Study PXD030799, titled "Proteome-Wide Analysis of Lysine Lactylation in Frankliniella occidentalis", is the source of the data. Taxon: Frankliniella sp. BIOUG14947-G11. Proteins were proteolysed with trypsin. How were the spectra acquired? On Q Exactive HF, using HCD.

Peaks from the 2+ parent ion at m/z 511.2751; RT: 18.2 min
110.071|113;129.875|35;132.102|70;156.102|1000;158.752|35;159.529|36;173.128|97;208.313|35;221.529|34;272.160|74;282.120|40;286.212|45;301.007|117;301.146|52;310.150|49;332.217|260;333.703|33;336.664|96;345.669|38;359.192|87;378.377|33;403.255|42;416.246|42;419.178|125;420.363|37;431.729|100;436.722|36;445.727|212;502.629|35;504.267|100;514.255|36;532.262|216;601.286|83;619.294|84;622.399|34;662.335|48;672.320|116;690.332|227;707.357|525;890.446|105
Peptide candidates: {"HGSHISAK[+72.0211]I": 0.90}
Mods: lactylation on K8 | Chemical formula: C44H72N14O14 | Precursor error: +0.4 ppm | Cleavages seen: 6 of 8 | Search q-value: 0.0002 | Observed mass: 1020.536 Da | Order taken from the database: H1-S3
Assigned peaks:
110.071|113 imm(H);129.875|35 unknown;132.102|70 y1;156.102|1000 unknown;158.752|35 unknown;159.529|36 unknown;173.128|97 unknown;208.313|35 unknown;221.529|34 unknown;272.160|74 internal AK[+72.0211];282.120|40 b3;286.212|45 unknown;301.007|117 unknown;301.146|52 b6-H2O++;310.150|49 b6++;332.217|260 y2;333.703|33 unknown;336.664|96 b7-H2O++;345.669|38 b7++;359.192|87 internal SAK[+72.0211];378.377|33 unknown;403.255|42 y3;416.246|42 unknown;419.178|125 b4;420.363|37 unknown;431.729|100 unknown;436.722|36 b8-H2O++;445.727|212 b8++;502.629|35 unknown;504.267|100 a5;514.255|36 b5-H2O;532.262|216 b5;601.286|83 b6-H2O;619.294|84 b6;622.399|34 unknown;662.335|48 a7;672.320|116 b7-H2O;690.332|227 b7;707.357|525 unknown;890.446|105 b8